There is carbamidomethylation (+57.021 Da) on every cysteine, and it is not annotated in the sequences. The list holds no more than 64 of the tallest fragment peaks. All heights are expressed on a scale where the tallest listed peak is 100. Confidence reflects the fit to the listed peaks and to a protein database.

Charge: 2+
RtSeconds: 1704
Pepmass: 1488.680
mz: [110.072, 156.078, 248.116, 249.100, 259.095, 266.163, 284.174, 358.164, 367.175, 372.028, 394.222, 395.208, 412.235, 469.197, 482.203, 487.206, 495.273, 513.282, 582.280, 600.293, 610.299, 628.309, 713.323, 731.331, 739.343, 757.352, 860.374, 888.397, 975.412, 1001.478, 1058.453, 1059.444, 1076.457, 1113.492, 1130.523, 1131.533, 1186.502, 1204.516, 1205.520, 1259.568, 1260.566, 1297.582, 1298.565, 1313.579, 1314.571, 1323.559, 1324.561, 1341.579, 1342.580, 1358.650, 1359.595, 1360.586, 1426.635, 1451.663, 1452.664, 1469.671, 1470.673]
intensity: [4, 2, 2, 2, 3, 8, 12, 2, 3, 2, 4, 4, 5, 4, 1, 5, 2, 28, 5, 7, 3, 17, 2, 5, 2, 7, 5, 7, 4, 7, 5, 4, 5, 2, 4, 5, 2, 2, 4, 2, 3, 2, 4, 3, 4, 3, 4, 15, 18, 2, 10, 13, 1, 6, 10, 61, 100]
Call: (+43.01)-PQEEATLNEMFREVEELMEDTQHK
Probability: 90%
Lower-ranked matches: -
Mods: carbamylation on the N-terminus; Formula: C124H194N34O47S2; Monoisotopic mass: 2975.3277 Da; Intensity explained: 67%; Protein's organism: Homo sapiens; Measured neutral mass: 2975.345 Da
Fragment annotation: 284.174 (y2 +HK), 412.235 (y3 +Q), 513.282 (y4 +T), 628.309 (y5 +D), 757.352 (y6 +E), 888.397 (y7 +M), 1001.478 (y8 +L), 1130.523 (y9 +E), 1259.568 (y10 +E), 1358.650 (y11 +V), 1186.502 (b10), 266.163 (y2-18), 394.222 (y3-18), 395.208 (y3-17), 495.273 (y4-18), 610.299 (y5-18), 739.343 (y6-18), 1113.492 (y9-17), 1469.671 (y12-18), 259.095 (int EE), 358.164 (int EVE), 367.175 (int TQH), 482.203 (int DTQH), 487.206 (int EVEE), 110.072 (imm(H)), 1131.533 (y9 isotope), 1260.566 (y10 isotope), 1470.673 (y12-18 isotope)

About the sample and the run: The sample comes from Homo sapiens. Fragmentation: HCD.